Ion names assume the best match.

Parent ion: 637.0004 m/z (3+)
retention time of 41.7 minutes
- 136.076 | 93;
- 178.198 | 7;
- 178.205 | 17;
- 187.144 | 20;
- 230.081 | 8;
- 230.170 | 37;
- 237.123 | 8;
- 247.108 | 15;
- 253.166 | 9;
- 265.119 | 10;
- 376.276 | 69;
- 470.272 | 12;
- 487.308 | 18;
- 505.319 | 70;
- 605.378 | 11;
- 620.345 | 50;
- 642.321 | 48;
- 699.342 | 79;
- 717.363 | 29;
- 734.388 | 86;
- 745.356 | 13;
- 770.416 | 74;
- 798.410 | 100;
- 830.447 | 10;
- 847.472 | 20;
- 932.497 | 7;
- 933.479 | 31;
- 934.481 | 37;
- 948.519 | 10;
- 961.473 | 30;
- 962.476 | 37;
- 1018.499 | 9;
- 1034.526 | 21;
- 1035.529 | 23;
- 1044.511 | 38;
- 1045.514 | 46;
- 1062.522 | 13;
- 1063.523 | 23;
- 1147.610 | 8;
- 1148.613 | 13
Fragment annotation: 376.276 (y1 +K[+229.1629]) | 505.319 (y2 +E) | 253.166 (y2^2+) | 620.345 (y3 +D) | 734.388 (y4 +N) | 847.472 (y5 +L) | 948.519 (y6 +T) | 470.272 (b4) | 642.321 (b6 +GD) | 699.342 (b7 +G) | 798.410 (b8 +V) | 961.473 (b9 +Y) | 1062.522 (b10 +T) | 487.308 (y2-H2O) | 717.363 (y4-NH3) | 830.447 (y5-NH3) | 1044.511 (b10-H2O) | 770.416 (a8) | 933.479 (a9) | 1034.526 (a10) | 237.123 (int(YT-CO)) | 247.108 (int(YT-H2O)) | 265.119 (int(YT)) | 136.076 (Y immonium) | 230.170 (intact tag) | 1035.529 (a10 isotope) | 1045.514 (b10-H2O isotope)
Matches:
* LRAEGDGVYTLNDEK[+229.1629]: 0.99
Modifications: a TMT 6/10/11-plex tag on K15
Formula: C79[13C]4H134N21[15N]O29
Precursor error: +0.1 ppm
Bond coverage: 10 of 14
Protein: Haptoglobin (Hp, Q61646)
Protein's organism: Mus musculus
Observed mass: 1907.979 Da
Residues whose order the peaks leave open: L1-E4, G5-D6

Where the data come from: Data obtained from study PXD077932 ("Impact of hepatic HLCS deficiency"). Organism of origin: Mus musculus. Conditions of this sample: run type: fraction series; material: liver; genotype: Hlcs floxed; time: 24 h fasted; tmt mix: eGFP-injected control and iCre-injected Hlcs liver knockout; fraction: 8. Digestion protease: trypsin. Spectra from Orbitrap Fusion Lumos, fragmentation method HCD.